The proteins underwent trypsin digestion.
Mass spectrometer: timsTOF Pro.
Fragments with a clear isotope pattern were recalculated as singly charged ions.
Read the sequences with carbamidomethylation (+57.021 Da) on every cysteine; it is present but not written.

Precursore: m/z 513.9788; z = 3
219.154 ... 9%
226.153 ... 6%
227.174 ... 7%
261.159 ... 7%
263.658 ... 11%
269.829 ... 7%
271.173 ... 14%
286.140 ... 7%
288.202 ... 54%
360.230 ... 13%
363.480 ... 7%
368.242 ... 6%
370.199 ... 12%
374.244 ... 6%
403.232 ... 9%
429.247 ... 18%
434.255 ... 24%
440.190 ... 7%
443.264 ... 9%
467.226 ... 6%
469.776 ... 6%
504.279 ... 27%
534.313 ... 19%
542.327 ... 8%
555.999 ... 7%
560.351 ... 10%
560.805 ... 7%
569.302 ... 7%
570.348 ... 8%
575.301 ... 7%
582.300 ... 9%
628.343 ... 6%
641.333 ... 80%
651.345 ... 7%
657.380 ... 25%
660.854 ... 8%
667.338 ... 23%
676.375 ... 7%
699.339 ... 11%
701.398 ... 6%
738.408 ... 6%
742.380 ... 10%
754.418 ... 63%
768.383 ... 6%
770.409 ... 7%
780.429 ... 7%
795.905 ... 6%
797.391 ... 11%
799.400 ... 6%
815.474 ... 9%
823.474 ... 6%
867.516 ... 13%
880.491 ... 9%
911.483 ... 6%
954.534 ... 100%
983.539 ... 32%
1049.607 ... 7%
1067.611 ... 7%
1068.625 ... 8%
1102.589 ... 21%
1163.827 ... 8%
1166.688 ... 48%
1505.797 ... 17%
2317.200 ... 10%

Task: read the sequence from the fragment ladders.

The neutral mass calculated from the precursor m/z 513.9788 and charge 3+ is 1538.915 Da.

y fragments, read from the C-terminus, starting with one water and one proton (19.018):
y2 288.202: +269.184 = a gap that fits L/I + R (order open)
y3 403.232: +115.030 = D
y4 504.279: +101.047 = T
y5 641.333: +137.054 = H
y6 754.418: +113.085 = L/I
y8 954.534: +200.116 = a gap that fits L/I + S, or T + V (order open)
y9 1067.611: +113.077 = L/I
y10 1166.688: +99.077 = V
What is left from the last y ion to MH+: 373.23 = a stretch that the mass alone does not identify

Start at 1.007 (a proton) and follow the b series from the N-terminus:
b2 227.174: +226.167 = tentatively L/I + L/I
b3 374.244: +147.070 = F

Sequence with mass gaps: [226.167]FVL[200.116]LHTD[269.184]. Mass does not tell L from I, so L stands for either.

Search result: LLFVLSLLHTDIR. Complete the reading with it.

- LL: calculated 226.168, observed 226.167
- SL: calculated 200.116, observed 200.116
- IR: calculated 269.185, observed 269.184
Peptide mass: 1538.918 Da (calculated).

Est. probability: 99%
Annotation: 227.174 is b2, 261.159 is internal-LF, 271.173 is y2-17, 288.202 is y2, 360.230 is internal-LFV, 374.244 is b3, 403.232 is y3, 434.255 is y7(2+), 467.226 is internal-LHTD, 504.279 is y4, 534.313 is y9(2+), 560.351 is b10-18(2+), 641.333 is y5, 657.380 is y11(2+), 754.418 is y6, 954.534 is y8, 1049.607 is y9-18, 1067.611 is y9, 1166.688 is y10